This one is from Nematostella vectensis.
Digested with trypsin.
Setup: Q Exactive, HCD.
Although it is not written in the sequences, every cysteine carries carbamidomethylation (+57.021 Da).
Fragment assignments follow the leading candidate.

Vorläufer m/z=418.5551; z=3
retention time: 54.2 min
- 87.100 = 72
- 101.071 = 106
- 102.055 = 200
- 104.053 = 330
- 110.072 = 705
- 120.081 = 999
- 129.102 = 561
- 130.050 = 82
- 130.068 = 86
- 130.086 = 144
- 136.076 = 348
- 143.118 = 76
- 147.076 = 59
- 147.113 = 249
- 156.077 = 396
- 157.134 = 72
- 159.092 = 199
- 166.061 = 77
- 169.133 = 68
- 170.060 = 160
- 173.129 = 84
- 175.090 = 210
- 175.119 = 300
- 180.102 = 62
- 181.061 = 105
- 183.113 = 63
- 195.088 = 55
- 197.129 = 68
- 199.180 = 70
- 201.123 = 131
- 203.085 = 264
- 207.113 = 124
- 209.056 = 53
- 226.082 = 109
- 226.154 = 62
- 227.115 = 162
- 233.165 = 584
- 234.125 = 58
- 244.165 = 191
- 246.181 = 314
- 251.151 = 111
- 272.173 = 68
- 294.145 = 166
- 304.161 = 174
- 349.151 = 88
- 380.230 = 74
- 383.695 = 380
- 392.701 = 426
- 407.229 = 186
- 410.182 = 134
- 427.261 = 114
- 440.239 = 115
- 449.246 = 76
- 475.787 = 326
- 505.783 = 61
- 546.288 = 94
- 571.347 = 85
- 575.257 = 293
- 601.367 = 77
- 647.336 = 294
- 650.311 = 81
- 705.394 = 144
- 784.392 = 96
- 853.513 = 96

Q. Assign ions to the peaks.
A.
y1	175.12
y2	304.16
y4	546.29
y5	647.34
y6	784.39
y6(2+)	392.70
y7(2+)	449.25
y8(2+)	505.78
y6-H2O(2+)	383.70
y7-H2O(2+)	440.24
b2-H2O	226.08
a1	102.06
imm. H	110.07

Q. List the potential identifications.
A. ENLIHTEIER
Conf.: 0.99